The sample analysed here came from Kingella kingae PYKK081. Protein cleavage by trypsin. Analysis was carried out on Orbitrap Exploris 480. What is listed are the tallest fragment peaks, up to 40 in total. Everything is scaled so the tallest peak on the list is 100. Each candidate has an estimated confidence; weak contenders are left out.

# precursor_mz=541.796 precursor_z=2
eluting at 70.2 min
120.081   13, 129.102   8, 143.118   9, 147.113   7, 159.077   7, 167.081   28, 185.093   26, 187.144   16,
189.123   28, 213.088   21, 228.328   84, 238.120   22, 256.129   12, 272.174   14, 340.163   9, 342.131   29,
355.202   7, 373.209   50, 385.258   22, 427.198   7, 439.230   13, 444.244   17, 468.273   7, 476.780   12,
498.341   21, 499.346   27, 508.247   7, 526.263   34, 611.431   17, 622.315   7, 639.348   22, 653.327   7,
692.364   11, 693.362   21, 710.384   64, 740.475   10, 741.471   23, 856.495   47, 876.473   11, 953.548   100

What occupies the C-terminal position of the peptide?
V, valine.

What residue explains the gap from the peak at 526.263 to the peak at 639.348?
It works out to 113.085, which fits leucine or isoleucine (L/I) (residue mass 113.084).

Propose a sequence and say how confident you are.
SPQNVLAPSAV, 99%

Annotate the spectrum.
b7 = 710.384; y4 = 373.209; b5 = 526.263; b2-H2O = 167.081; y2 = 189.123; b2 = 185.093; b6 = 639.348; internal APS-H2O = 238.120; b7-NH3 = 693.362; y5 = 444.244; internal PQNV = 439.230; internal APS = 256.129; b7-H2O = 692.364; internal PQN = 340.163; b6-NH3 = 622.315; b4 = 427.198; b5-H2O = 508.247; y4-H2O = 355.202